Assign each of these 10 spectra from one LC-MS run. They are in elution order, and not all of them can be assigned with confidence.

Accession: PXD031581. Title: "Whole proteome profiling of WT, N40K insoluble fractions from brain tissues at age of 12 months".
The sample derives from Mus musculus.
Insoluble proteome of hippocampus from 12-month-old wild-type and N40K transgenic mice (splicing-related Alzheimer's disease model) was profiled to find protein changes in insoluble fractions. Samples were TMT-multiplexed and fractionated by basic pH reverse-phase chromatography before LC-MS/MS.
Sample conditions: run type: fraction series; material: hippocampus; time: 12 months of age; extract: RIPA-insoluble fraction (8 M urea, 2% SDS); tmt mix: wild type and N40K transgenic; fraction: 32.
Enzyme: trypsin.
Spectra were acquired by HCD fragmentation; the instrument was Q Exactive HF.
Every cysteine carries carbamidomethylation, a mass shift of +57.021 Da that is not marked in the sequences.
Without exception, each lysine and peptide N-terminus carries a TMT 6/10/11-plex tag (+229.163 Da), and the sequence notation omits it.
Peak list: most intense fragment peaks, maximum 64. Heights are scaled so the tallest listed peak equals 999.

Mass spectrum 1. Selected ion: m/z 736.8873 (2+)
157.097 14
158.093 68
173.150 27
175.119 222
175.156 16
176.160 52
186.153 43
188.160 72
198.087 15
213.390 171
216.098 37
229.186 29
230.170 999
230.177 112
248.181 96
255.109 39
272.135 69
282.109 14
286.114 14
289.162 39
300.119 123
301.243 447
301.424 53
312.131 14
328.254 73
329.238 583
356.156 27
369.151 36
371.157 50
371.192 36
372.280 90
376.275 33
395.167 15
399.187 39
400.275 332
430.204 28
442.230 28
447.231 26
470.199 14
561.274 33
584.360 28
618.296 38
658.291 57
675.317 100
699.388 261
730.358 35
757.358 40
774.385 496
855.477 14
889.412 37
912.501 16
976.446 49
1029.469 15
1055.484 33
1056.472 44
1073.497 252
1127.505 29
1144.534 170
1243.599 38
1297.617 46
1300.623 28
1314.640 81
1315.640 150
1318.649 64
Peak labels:
157.097,int VG
158.093,y1-NH3
175.119,y1
198.087,int TN-H2O
216.098,int TN
230.170,tag ion
272.135,y2-NH3
282.109,int PSD-H2O
289.162,y2
300.119,int PSD
301.243,a1
329.238,b1
371.157,int APSD
372.280,a2
399.187,int PSDV
400.275,b2
430.204,y4-NH3
447.231,y4
561.274,y6
584.360,b4
618.296,y7
658.291,y8-NH3
675.317,y8
699.388,b5
757.358,y9-NH3
774.385,y9
855.477,b7
889.412,y10
912.501,b8
976.446,y11
1055.484,y12-H2O
1056.472,y12-NH3
1073.497,y12
1127.505,y13-NH3
1144.534,y13
Proposed peptide: VAPSDVGGGGGTNR (confidence 99%)
PTMs: only the fixed ones
Precursor mass error: +1.2 ppm

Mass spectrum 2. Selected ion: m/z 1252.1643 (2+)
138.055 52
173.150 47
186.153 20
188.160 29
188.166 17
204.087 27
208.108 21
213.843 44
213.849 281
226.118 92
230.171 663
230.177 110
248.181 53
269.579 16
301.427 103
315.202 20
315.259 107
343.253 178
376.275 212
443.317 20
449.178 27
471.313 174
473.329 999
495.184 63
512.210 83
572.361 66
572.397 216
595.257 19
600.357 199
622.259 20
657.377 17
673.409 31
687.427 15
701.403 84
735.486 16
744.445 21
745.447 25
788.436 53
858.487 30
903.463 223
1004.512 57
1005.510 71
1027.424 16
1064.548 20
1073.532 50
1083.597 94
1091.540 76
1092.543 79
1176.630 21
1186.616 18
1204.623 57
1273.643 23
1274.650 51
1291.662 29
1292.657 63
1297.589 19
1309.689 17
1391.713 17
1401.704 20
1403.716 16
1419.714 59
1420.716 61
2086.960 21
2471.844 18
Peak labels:
226.118,int QP
230.171,tag ion
315.259,a1
343.253,b1
376.275,y1
443.317,a2
471.313,b2
473.329,y2
512.210,int PQNGD
572.361,a3
572.397,y3
600.357,b3
673.409,a4
687.427,y4
701.403,b4
744.445,y5
745.447,y5 M+1
788.436,b5
858.487,y6
903.463,b6
1004.512,b7
1005.510,b7 M+1
1073.532,b8-H2O
1083.597,y8
1091.540,b8
1092.543,b8 M+1
1176.630,a9
1186.616,b9-H2O
1204.623,b9
1273.643,b10-H2O
1274.650,b10-H2O M+1
1291.662,b10
1292.657,b10 M+1
1391.713,a11
1401.704,b11-H2O
1419.714,b11
1420.716,b11 M+1
Proposed peptide: LQETSDTSLSQPQNGDVPK at M+1 (confidence 99%)
PTMs: only the fixed ones

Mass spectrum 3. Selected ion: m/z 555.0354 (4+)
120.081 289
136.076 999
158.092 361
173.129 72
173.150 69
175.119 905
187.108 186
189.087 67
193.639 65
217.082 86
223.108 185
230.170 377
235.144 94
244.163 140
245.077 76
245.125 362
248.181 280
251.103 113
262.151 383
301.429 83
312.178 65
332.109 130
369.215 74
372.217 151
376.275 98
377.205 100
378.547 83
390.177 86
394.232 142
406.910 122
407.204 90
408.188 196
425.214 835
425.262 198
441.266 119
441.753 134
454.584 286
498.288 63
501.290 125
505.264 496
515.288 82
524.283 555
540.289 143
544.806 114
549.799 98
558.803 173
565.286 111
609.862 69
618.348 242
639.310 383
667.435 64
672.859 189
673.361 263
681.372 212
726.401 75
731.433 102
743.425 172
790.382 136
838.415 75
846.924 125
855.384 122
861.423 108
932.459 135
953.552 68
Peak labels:
120.081,Imm-F
136.076,Imm-Y
158.092,y1-NH3
175.119,y1
189.087,int SE-CO
193.639,b1++
217.082,int SE
223.108,int YS-CO
230.170,tag ion
245.077,int ED
245.125,y2-NH3
251.103,int YS
262.151,y2
332.109,int DSE
372.217,b4++
378.547,b7+++
407.204,y3-H2O
408.188,y3-NH3
425.214,y3
441.266,b5-H2O++
441.753,b5-NH3++
454.584,b9+++
498.288,b2-NH3
515.288,b6-NH3++
524.283,y4
558.803,b7-NH3++
639.310,y5
672.859,b9-NH3++
673.361,b9-NH3++ M+1
681.372,b9++
726.401,b4-NH3
743.425,b4
838.415,b12-NH3++
846.924,b12++
855.384,y7
Proposed peptide: RELDRFSLDSEDVYSR at M+1 (confidence 99%)
PTMs: only the fixed ones

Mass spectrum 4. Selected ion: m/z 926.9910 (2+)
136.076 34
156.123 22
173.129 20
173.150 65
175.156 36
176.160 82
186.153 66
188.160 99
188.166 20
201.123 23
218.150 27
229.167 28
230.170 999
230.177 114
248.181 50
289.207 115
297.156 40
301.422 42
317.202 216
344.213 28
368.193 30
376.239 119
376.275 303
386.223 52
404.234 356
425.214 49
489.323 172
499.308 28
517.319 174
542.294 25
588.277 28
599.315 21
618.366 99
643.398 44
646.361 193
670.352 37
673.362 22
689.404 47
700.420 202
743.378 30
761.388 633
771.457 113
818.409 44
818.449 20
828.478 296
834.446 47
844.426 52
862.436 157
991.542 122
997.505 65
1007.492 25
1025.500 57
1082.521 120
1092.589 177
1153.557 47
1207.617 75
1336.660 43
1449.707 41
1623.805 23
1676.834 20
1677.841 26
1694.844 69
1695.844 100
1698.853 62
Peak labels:
136.076,Imm-Y
173.129,int SL-CO
201.123,int SL
230.170,tag ion
289.207,a1
317.202,b1
376.239,a2
376.275,y1
386.223,b2-H2O
404.234,b2
489.323,a3
499.308,b3-H2O
517.319,b3
618.366,a4
643.398,y4
646.361,b4
700.420,y5
743.378,b5-H2O
761.388,b5
771.457,y6
828.478,y7
834.446,a6
844.426,b6-H2O
862.436,b6
991.542,y8
997.505,a7
1007.492,b7-H2O
1025.500,b7
1082.521,b8
1092.589,y9
1153.557,b9
1207.617,y10
1336.660,y11
Proposed peptide: SSLEDTYGAGD(-h2o)GLK (confidence 85%)
PTMs: dehydration on D11
Precursor mass error: +2.9 ppm

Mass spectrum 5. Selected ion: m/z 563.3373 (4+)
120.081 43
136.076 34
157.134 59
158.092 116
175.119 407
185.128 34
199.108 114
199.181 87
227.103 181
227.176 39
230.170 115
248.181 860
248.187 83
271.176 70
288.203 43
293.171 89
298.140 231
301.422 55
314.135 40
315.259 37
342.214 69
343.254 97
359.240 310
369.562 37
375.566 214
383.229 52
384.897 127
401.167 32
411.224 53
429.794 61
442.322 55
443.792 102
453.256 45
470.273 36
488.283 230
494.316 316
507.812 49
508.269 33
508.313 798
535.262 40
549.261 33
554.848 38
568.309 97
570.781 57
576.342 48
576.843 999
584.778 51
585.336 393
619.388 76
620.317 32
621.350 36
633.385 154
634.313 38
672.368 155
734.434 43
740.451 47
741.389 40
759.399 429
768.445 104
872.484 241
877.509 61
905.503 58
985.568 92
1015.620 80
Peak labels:
158.092,y1-NH3
175.119,y1
230.170,tag ion
271.176,y2-NH3
288.203,y2
293.171,y5++
298.140,int PEA
314.135,int SPE
342.214,y3-NH3
359.240,y3
401.167,int SSPE
411.224,int PEAL
470.273,y4-H2O
488.283,y4
568.309,y5-NH3
585.336,y5
672.368,y6
741.389,y7-H2O
759.399,y7
872.484,y8
985.568,y9
Proposed peptide: ARLVSQEHLLLSSPEALR at M+2 (confidence 90%)
PTMs: only the fixed ones

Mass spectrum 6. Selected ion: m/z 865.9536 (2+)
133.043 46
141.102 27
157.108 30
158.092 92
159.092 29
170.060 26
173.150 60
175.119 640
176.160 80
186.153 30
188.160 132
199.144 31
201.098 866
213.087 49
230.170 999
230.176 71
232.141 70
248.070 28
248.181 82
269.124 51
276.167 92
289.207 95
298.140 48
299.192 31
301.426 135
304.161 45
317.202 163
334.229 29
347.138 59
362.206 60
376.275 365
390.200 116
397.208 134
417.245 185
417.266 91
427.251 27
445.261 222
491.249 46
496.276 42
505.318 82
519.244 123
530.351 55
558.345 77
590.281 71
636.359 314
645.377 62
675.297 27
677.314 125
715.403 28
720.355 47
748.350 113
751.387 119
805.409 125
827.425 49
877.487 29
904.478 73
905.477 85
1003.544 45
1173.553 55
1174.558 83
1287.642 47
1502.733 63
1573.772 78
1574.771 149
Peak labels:
133.043,Imm-C(cam)
157.108,y1-H2O
158.092,y1-NH3
175.119,y1
230.170,tag ion
289.207,a1
304.161,y2
317.202,b1
347.138,int SCV
417.245,y3
417.266,a2
427.251,b2-H2O
445.261,b2
530.351,a3
558.345,b3
645.377,b4
805.409,b5
827.425,y7
904.478,b6
905.477,b6 M+1
1003.544,b7
1173.553,y10
Proposed peptide: SQLSCVVVDD(-h2o)IER (confidence 45%); or SQLSCVVVD(-h2o)DIER (confidence 45%)
The peaks do not settle the modification site.

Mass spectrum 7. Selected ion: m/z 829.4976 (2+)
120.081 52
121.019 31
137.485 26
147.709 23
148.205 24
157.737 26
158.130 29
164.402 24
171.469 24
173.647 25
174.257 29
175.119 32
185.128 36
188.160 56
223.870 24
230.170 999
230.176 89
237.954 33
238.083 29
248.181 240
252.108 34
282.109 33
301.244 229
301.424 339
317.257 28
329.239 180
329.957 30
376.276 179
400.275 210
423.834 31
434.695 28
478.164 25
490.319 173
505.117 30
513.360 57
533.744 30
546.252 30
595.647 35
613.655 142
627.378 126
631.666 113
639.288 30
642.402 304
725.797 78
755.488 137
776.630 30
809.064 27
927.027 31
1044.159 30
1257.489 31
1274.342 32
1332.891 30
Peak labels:
120.081,Imm-F
230.170,tag ion
301.244,a1
329.239,b1
376.276,y1
400.275,b2
490.319,y2
513.360,b3
627.378,y3
642.402,b4
755.488,b5
Proposed peptide: VALEIFQHNK at M+1 (confidence 99%)
PTMs: only the fixed ones

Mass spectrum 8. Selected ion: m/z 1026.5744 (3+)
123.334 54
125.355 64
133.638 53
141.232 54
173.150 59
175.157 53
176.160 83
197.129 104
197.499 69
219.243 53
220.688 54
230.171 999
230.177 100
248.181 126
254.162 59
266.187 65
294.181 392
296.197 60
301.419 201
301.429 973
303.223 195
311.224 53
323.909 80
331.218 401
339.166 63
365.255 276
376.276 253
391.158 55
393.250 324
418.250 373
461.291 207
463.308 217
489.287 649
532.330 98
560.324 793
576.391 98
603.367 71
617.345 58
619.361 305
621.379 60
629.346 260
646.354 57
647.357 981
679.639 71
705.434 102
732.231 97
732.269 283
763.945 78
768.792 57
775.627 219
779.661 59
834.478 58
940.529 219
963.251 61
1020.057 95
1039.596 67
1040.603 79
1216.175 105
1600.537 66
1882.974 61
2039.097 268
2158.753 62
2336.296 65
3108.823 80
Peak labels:
197.129,int PV
230.171,tag ion
254.162,int PR
294.181,int PPV
296.197,int PVV
303.223,a1
331.218,b1
376.276,y1
393.250,int PPVV
418.250,b2
461.291,a3
463.308,y2
489.287,b3
532.330,a4
560.324,b4
576.391,y3
619.361,a5
629.346,b5-H2O
647.357,b5
705.434,y4
834.478,y5
940.529,b8
1039.596,b9
1040.603,b9 M+1
1216.175,y20++
2039.097,y16
Proposed peptide: TSAASPPVVPSAEQ(deam)PRPIVEEELSK (confidence 65%); or TSAASPPVVPSAEQPRPIVEEELSK at M+1 (confidence 15%)

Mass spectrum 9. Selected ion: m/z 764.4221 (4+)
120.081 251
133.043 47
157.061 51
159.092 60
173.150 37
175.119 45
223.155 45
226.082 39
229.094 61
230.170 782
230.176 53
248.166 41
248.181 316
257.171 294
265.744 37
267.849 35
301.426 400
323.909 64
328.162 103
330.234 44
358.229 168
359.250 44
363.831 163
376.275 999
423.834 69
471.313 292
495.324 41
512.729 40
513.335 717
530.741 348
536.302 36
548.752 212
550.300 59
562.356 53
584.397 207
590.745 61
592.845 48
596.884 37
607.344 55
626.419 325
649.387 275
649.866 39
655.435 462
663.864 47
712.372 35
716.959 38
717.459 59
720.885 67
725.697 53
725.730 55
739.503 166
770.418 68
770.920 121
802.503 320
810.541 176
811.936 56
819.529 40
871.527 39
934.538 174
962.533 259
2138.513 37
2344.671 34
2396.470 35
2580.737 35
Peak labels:
120.081,Imm-F
133.043,Imm-C(cam)
229.094,int NN
230.170,tag ion
257.171,y2++
328.162,int NNV
330.234,a1
358.229,b1
359.250,y1-NH3
376.275,y1
471.313,b2
495.324,y2-H2O
513.335,y2
550.300,b7++
584.397,b3
626.419,y3
655.435,b4
663.864,b9++
712.372,b10-NH3++
720.885,b10++
739.503,y4
770.418,b11++
770.920,b11++ M+1
802.503,b5
810.541,y5
811.936,b12-H2O++
934.538,a6
962.533,b6
Proposed peptide: QLLAFCHINNVTENSSSVALLHK at M+1 (confidence 95%)
PTMs: only the fixed ones

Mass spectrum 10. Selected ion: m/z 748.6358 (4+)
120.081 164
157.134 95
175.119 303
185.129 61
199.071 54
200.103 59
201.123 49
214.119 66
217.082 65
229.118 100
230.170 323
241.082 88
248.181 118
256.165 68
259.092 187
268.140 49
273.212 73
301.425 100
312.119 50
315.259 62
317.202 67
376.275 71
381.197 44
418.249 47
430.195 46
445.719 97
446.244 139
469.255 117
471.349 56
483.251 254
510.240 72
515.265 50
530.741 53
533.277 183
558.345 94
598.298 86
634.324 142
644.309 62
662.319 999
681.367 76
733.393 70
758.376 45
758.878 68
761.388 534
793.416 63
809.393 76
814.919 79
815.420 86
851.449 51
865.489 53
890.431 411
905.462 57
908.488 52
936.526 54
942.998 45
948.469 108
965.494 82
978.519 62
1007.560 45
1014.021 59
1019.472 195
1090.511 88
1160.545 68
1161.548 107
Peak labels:
120.081,Imm-F
157.134,int AI-CO
175.119,y1
185.129,int AI
199.071,int ES-H2O
200.103,int AQ
201.123,int EV-CO
214.119,int AAA
217.082,int ES
229.118,int EV
230.170,tag ion
241.082,int EE-H2O
256.165,int AAI
259.092,int EE
317.202,b1
418.249,a2
446.244,b2
469.255,y3
483.251,y7++
515.265,b3-H2O
533.277,b3
598.298,y4
634.324,a4
644.309,b4-H2O
662.319,b4
733.393,a5
758.376,y12-NH3++
758.878,y12-NH3++ M+1
761.388,b5
814.919,y13-NH3++
815.420,y13-NH3++ M+1
851.449,y6
890.431,b6
948.469,y7-NH3
965.494,y7
1019.472,b7
1090.511,b8
1160.545,y9-NH3
1161.548,b9
Proposed peptide: SESEVEEAAAIIAQRPDNPREFFR at M+1 (confidence 85%)
PTMs: only the fixed ones